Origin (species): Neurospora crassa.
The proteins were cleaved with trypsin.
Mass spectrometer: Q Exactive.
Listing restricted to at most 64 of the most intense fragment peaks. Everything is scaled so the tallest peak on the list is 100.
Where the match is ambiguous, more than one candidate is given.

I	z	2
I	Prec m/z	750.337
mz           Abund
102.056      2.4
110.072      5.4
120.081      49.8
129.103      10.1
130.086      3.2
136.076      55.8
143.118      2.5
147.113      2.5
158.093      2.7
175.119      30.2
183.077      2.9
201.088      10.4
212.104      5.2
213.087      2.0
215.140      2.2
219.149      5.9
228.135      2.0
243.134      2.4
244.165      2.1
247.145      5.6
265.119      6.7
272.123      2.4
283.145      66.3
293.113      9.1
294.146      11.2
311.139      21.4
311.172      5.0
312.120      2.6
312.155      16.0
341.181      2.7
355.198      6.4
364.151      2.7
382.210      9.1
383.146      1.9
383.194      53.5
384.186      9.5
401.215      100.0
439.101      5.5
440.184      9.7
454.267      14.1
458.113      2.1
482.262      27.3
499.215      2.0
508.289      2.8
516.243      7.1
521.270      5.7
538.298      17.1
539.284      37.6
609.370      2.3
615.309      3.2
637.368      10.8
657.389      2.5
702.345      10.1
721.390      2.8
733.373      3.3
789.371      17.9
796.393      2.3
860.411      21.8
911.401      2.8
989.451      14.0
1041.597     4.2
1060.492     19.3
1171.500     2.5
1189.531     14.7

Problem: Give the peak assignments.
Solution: 175.119 (y1 +R), 401.215 (y3 +PE), 516.243 (y4 +D), 615.309 (y5 +V), 702.345 (y6 +S), 789.371 (y7 +S), 860.411 (y8 +A), 989.451 (y9 +E), 1060.492 (y10 +A), 1189.531 (y11 +E), 311.139 (b2 +FY), 440.184 (b3 +E), 158.093 (y1-NH3), 384.186 (y3-NH3), 499.215 (y4-NH3), 283.145 (a2), 183.077 (EA-H2O internal), 201.088 (EA internal), 213.087 (DP internal), 265.119 (YE-CO internal), 272.123 (AEA internal), 293.113 (YE internal), 312.155 (VDP internal), 364.151 (YEA internal), 102.056 (imm. E), 120.081 (imm. F), 136.076 (imm. Y)

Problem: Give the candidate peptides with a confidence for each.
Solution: FYEAEASSVDPER, probability 99%

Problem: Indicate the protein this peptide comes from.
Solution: NADH:ubiquinone reductase (non-electrogenic) (nde-2, Q7S2Y9), residues 183 to 195.